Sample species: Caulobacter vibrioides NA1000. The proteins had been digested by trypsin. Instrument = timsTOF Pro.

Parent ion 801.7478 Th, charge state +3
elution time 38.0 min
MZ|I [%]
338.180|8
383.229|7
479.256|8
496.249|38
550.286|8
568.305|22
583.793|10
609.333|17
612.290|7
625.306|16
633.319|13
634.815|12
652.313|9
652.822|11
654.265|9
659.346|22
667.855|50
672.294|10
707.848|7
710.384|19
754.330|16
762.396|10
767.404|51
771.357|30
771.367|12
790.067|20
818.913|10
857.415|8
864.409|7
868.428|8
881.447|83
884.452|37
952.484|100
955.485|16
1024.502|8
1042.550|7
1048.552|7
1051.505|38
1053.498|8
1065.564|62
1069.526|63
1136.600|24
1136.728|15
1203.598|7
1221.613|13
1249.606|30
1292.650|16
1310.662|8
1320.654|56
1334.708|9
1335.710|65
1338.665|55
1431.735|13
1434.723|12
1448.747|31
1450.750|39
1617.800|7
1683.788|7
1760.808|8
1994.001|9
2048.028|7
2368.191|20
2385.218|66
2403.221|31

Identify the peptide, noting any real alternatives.
QGKEDNVLANPTALANGTLSAYR
How sure: near certain
Close rivals: -

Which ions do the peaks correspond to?
mz,ion
338.180,y2
383.229,PTAL internal
496.249,y4
568.305,PTALAN internal
583.793,b11^2
609.333,y5
625.306,b12-H2O^2
659.346,y13-NH3^2
667.855,y13^2
672.294,b6
710.384,y6
754.330,b7-NH3
767.404,y7
771.367,b7
818.913,b16^2
864.409,y8-NH3
881.447,y8
884.452,b8
952.484,y9
955.485,b9
1048.552,y10-NH3
1051.505,b10-H2O
1065.564,y10
1069.526,b10
1136.600,y11
1249.606,b12-H2O
1310.662,a13
1320.654,b13-H2O
1334.708,y13
1338.665,b13
1431.735,y14-NH3
1434.723,b14-NH3
1448.747,y14
2048.028,b21-H2O
2403.221,precursor

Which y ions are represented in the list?
y2, y4, y5, y6, y7, y8, y9, y10, y11, y13 and y14.

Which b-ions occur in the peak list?
b6, b7, b8, b9, b10, b11, b13 and b16.